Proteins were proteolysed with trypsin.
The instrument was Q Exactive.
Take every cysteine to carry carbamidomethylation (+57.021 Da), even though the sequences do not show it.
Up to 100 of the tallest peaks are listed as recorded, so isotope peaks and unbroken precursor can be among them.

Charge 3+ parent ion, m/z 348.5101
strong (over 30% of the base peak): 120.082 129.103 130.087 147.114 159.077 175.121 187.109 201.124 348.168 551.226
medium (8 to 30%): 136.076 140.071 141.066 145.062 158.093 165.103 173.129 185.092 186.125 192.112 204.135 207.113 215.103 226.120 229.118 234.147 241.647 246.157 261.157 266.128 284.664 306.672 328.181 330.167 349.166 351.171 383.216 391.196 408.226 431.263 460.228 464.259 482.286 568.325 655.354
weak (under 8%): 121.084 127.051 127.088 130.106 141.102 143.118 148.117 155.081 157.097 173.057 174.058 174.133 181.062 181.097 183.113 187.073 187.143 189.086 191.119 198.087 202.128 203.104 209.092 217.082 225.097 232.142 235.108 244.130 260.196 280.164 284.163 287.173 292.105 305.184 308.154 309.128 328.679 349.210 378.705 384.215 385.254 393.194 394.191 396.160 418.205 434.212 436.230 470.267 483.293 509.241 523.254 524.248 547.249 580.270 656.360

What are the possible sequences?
{"DATTSHGNIK": "high"}

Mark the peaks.
147.114  y1
260.196  y2
431.263  y4
568.325  y5
284.664  y5++
655.354  y6
328.181  y6++
378.705  y7++
187.073  b2
129.103  y1-H2O
130.087  y1-NH3
159.077  a2
130.106  y1-H2O isotope
148.117  y1 isotope
656.360  y6 isotope

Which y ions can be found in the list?
y1, y2, y4, y5, y6 and y7.

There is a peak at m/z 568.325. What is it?
The m/z 568.325 peak is y5, meaning the last 5 residues (HGNIK), charge 1+.

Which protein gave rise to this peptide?
Probable inactive receptor kinase At5g16590 (At5g16590, Q9FMD7), residues 461 to 470.